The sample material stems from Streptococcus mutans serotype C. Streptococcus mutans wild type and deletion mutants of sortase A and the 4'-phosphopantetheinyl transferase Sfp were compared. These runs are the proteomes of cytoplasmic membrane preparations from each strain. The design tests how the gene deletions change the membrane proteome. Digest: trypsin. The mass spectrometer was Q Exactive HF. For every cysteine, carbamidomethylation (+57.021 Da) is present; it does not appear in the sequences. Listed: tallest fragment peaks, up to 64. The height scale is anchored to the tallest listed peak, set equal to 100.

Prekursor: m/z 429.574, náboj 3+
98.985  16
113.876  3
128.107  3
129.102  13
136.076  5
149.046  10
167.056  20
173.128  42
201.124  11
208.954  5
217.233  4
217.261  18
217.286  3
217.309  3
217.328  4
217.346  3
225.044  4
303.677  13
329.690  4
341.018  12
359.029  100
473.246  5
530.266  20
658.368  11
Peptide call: TVEVTVKGPGSGR, highly likely, 90%
Elemental formula: C54H95N17O19; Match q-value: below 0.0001; Protein match: Small ribosomal subunit protein uS11 (rpsK, P59378); Protein positions: 79-91; Taxon: Streptococcus mutans
Annotated peaks: 173.128 is a2, 201.124 is b2, 329.690 is y7++, 473.246 is y5, 530.266 is y6, 658.368 is y7